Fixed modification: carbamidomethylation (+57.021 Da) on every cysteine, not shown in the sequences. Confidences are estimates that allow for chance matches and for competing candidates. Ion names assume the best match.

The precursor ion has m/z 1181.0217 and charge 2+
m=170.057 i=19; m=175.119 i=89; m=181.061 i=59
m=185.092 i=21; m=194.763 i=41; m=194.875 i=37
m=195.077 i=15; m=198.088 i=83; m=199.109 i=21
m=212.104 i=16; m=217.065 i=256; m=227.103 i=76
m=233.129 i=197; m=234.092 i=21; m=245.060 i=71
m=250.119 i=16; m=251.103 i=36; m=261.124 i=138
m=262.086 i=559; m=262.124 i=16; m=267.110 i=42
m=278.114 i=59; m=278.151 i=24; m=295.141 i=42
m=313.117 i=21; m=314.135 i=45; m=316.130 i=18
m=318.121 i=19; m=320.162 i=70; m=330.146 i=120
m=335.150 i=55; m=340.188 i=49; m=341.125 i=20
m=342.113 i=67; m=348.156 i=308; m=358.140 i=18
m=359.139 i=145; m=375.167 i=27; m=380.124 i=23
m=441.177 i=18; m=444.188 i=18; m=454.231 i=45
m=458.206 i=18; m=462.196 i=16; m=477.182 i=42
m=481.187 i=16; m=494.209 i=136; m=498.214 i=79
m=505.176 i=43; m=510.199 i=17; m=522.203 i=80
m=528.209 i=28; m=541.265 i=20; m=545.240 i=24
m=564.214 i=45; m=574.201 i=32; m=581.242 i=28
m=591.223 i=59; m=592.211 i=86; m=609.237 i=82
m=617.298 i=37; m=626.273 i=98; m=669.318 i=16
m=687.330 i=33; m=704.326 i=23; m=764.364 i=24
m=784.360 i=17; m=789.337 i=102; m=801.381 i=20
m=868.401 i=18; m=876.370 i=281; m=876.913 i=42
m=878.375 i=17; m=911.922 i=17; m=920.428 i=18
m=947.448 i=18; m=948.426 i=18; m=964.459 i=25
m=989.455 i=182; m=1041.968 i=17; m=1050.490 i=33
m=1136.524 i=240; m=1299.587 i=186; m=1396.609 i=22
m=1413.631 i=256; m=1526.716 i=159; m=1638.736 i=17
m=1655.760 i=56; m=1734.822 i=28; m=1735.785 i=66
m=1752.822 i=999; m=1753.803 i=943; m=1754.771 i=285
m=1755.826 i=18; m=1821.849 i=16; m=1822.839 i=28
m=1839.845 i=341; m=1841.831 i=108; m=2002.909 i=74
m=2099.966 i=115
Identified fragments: 175.119: y1+ +R | 335.150: y2+ +C | 498.214: y3+ +Y | 626.273: y4+ +Q | 789.337: y5+ +Y | 876.370: y6+ +S | 989.455: y7+ +L | 1136.524: y8+ +F | 1299.587: y9+ +Y | 1413.631: y10+ +N | 1526.716: y11+ +L | 1655.760: y12+ +E | 1752.822: y13+ +P | 876.913: y13++ | 1839.845: y14+ +S | 920.428: y14++ | 2002.909: y15+ +Y | 2099.966: y16+ +P | 1050.490: y16++ | 262.086: b2+ +M(+15.99)N | 359.139: b3+ +P | 522.203: b4+ +Y | 609.237: b5+ +S | 1735.785: b14+ | 318.121: y2-NH3+ | 481.187: y3-NH3+ | 1396.609: y10-NH3+ | 1638.736: y12-NH3+ | 868.401: y13-NH3++ | 1821.849: y14-H2O+ | 1041.968: y16-NH3++ | 198.088: b2-CH4SO+ | 245.060: b2-NH3+ | 295.141: b3-CH4SO+ | 342.113: b3-NH3+ | 458.206: b4-CH4SO+ | 505.176: b4-NH3+ | 545.240: b5-CH4SO+ | 591.223: b5-H2O+ | 592.211: b5-NH3+ | 234.092: a2+ | 494.209: a4+ | 581.242: a5+ | 185.092: int. SP | 199.109: int. PE-CO | 212.104: int. NP | 227.103: int. PE | 233.129: int. PY-CO | 250.119: int. NY-CO | 251.103: int. YS | 261.124: int. PY | 278.114: int. NY | 314.135: int. SPE | 330.146: int. PYS-H2O | 340.188: int. PEL | 348.156: int. PYS | 375.167: int. NPY | 454.231: int. PELN | 617.298: int. PELNY | 764.364: int. PELNYF | 1822.839: y14-H2O+ M+1
Likeliest peptide: M(+15.99)NPYSPELNYFLSYQYCR
Assignment confidence: 99%
Alternative assignments: nothing close
Modified residues: oxidation on M1
Chemical formula: C107H149N25O32S2
Calculated monoisotopic mass: 2360.0242 Da
Error: +2.0 ppm
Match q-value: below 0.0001
Residues whose order the peaks leave open: M1-N2

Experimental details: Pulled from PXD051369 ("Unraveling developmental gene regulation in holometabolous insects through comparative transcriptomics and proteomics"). This sample is of Bombyx mori origin. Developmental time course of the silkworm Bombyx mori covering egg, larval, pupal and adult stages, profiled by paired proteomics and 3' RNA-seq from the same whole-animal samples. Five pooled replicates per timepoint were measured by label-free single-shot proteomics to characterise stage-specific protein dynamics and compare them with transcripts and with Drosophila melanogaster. The sample: material: whole animal; time: pupa, day 3 post-pupation; stage: pupa. Digestion of the proteins employed trypsin. Acquired on Orbitrap Exploris 480 with HCD.